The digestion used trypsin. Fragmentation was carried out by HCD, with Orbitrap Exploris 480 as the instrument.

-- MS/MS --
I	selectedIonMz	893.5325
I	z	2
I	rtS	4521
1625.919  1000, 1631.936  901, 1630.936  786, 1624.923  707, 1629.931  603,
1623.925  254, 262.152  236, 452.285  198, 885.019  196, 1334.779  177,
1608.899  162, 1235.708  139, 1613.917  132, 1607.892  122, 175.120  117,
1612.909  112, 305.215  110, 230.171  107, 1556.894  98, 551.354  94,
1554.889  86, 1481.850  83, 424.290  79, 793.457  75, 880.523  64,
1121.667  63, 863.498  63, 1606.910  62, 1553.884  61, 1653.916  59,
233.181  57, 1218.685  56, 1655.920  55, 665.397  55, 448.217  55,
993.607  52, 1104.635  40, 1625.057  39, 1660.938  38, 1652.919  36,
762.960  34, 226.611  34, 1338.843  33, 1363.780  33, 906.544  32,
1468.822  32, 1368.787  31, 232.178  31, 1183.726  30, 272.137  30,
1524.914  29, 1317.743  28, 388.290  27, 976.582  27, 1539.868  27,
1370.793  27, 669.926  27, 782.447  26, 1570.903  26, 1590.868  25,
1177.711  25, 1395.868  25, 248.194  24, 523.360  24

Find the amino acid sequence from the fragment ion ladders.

With a charge of 2+, the precursor at m/z 893.5325 amounts to 1785.050 Da as a neutral molecule.

With water plus a proton (19.018) as the starting point, the y ladder from the C-terminus reads:
y1 175.120: +156.102 = R
y2 262.152: +87.032 = S
y(n) 448.217: +186.065 = a gap that could be W, or A + D, or E + G
y(n) 880.523: +432.306 = K(+304.21)
y(n) 993.607: +113.084 = L/I
y(n) 1121.667: +128.060 = Q
y(n) 1235.708: +114.041 = N
y(n) 1334.779: +99.071 = V
From the last y ion to the intact peptide (MH+): 451.28 = F with the terminal +304.21

b series | from N-terminus | start H+ (1.007):
b1 452.285: +451.278 = F with the terminal +304.21
b2 551.354: +99.069 = V
b3 665.397: +114.043 = N
b4 793.457: +128.060 = Q
b5 906.544: +113.087 = L/I
b6 1338.843: +432.299 = K(+304.21)
b7 1395.868: +57.025 = G
b8 1524.914: +129.046 = E
From the last b ion to the whole peptide (MH+ - H2O): 243.13 = a gap that could be R + S

With a calculated mass of 1785.039 Da, [TMTpro]-FVNQLK[TMTpro]GESR is the matched peptide. The steps do not tell L from I, so the letters chosen there are not shown by the ladders.

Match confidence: 99%
Explained peaks: y1 (175.120), y2 (262.152), y4 (448.217), y5 (880.523), y6 (993.607), y7 (1121.667), y8 (1235.708), y9 (1334.779), b1 (452.285), b2 (551.354), b3 (665.397), b4 (793.457), b5 (906.544), b6 (1338.843), b6++ (669.926), b7 (1395.868), b8 (1524.914), b8++ (762.960), y5-NH3 (863.498), y6-NH3 (976.582), y7-NH3 (1104.635), y8-NH3 (1218.685), y9-NH3 (1317.743), a1 (424.290), a2 (523.360), p-NH3++ (885.019), cleaved tag (305.215)